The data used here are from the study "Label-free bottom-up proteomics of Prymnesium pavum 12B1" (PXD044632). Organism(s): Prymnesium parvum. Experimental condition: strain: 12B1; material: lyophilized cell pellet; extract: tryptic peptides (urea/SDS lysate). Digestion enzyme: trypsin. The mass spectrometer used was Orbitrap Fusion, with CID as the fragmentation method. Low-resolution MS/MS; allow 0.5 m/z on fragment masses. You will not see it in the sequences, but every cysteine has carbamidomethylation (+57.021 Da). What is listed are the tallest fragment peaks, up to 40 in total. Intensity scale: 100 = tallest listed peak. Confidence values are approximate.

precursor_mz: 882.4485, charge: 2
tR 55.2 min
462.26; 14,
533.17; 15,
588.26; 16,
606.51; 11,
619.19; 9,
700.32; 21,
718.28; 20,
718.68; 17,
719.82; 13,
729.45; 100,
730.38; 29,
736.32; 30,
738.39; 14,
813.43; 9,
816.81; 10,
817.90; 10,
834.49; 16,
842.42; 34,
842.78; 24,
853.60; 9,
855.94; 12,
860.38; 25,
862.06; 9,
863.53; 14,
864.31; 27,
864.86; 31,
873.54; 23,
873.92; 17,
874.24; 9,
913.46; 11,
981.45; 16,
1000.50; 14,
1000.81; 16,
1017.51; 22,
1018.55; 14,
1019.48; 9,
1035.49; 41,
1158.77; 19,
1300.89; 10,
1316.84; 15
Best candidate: TSTASASGTSAIPVASVEK
Match probability: 99%
Competing matches: none in contention
Formula: C73H126N20O30 | Monoisotopic mass: 1762.8949 Da | Error: -7.0 ppm | Explained intensity: 49% | Taxon: Prymnesium parvum | Stretches of unproven order: T1-S5, A6-S7, G8-T9, P13-V14, S16-K19
Marked peaks: y7 = 729.45 | b12 = 1035.49 | y8 = 842.42 | y7 isotope = 730.38 | p-H2O(2+) = 873.54 | b12-H2O = 1017.51 | y12 = 1158.77 | y10 = 1000.81 | b7-H2O = 588.26 | y5 = 533.17 | y14 = 1316.84 | b12-H2O isotope = 1018.55 | y4 = 462.26 | b7 = 606.51 | y9 = 913.46